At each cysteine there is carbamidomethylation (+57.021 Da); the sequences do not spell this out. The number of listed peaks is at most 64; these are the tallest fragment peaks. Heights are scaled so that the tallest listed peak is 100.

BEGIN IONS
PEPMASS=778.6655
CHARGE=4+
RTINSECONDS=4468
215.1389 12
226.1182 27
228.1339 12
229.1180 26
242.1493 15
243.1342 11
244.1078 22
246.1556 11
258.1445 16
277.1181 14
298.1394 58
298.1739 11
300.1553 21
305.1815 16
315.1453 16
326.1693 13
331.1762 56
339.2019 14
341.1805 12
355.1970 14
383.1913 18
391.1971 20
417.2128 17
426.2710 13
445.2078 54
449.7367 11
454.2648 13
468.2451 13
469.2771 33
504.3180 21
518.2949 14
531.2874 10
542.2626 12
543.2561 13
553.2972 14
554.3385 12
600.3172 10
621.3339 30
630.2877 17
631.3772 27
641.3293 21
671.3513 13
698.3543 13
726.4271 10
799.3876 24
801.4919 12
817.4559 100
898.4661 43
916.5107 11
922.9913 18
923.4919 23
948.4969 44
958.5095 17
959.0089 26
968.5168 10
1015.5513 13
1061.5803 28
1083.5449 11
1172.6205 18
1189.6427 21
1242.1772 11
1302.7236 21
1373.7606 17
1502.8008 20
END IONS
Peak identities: 242.15 (internal IAG), 258.14 (internal VTG), 298.14 (internal PAE), 298.17 (internal PVT), 300.16 (internal VEA), 315.15 (internal AGW), 331.18 (y2-H2O), 341.18 (internal PVGS), 355.20 (internal PVTG), 426.27 (internal ALQL), 445.21 (internal PAEF), 454.26 (internal PVTGV), 469.28 (internal PVGSK), 542.26 (internal PAEFP), 621.33 (y5), 630.29 (b6), 641.33 (internal PAEFPV), 671.35 (internal PVGSKW[Oxidation]), 817.46 (y7), 922.99 (y16(2+)), 923.49 (y16(2+) 13C), 948.50 (y8), 958.51 (y17(2+)), 959.01 (y17(2+) 13C), 1061.58 (y9), 1083.54 (b11), 1172.62 (y10-NH3), 1189.64 (y10), 1302.72 (y11), 1373.76 (y12), 1502.80 (y13)
Ranked matches:
  GQPAEFPVTGVIAGWVEALQLMPVGSKW[Oxidation]K	85%
PTMs: oxidation on W28 | Elemental formula: C145H223N35O39S | Calculated mass: 3110.6263 Da | Matched intensity: 60% | Precursor neutral mass: 3110.633 Da | Stretches of unproven order: G1-F6, P7-V11, G14-V16, P23-V24, G25-K29

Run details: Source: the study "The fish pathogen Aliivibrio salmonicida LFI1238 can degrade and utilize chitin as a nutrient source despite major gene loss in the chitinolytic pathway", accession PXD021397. Taxonomy: Aliivibrio salmonicida LFI1238. Conditions of this sample: strain: LFI1238; medium: minimal medium with 1% beta-chitin as sole carbon source; time: mid-exponential phase. Digestion of the proteins employed trypsin. Fragmentation was carried out by HCD, with Q Exactive as the instrument.